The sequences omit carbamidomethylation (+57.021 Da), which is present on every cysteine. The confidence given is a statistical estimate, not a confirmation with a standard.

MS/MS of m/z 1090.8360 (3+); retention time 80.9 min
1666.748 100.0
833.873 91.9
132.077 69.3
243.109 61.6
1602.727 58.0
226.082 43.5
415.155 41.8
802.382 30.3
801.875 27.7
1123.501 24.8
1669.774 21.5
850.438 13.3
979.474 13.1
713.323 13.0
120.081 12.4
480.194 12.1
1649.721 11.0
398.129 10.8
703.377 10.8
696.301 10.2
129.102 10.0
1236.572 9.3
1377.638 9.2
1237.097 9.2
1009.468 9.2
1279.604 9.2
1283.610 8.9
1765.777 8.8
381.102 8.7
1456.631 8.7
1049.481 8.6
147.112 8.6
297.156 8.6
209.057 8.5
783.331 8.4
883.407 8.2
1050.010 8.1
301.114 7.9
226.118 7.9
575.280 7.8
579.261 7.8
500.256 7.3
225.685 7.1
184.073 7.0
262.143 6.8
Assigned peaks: imm. F at 120.081, y1-H2O at 129.102, y1 at 147.112, b2-NH3 at 226.082, PQ internal at 226.118, b2 at 243.109, y2 at 262.143, PQA internal at 297.156, QGD internal at 301.114, b4-NH3 at 398.129, b4 at 415.155, M[+15.9949]GFQ internal at 480.194, y5 at 575.280, b7-NH3 at 696.301, y6 at 703.377, b7 at 713.323, b8-NH3 at 783.331, y14-CH4SO++ at 801.875, y14-CH4SO++ isotope at 802.382, y14++ at 833.873, y7 at 850.438, y15++ at 883.407, y8 at 979.474, y18++ at 1049.481, y22++ at 1279.604, b13 at 1377.638, y14-NH3 at 1649.721, y14 at 1666.748, y15 at 1765.777
Best candidate: NQGDINASLLM[+15.9949]GFQVPQAEM[+15.9949]DEFKNQADK (0.90)
Modified residues: oxidation on M11 and oxidation on M20; Formula: C138H216N38O50S2; Calculated monoisotopic mass: 3269.4969 Da; Share of listed intensity explained: 69%; Cleavages seen: 13 of 28; Precursor neutral mass: 3269.486 Da; Stretches of unproven order: N1-Q2, G3-D4, I5-A7, S8-M11, G12-F13, P16-D21, N25-A27

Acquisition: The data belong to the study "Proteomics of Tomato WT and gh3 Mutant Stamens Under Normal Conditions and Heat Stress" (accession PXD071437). The sample was prepared from Solanum lycopersicum. Experimental condition: strain: Micro-Tom; material: stamens from 10 mm floral buds. The proteins had been digested by trypsin. Analysis was carried out on Q Exactive.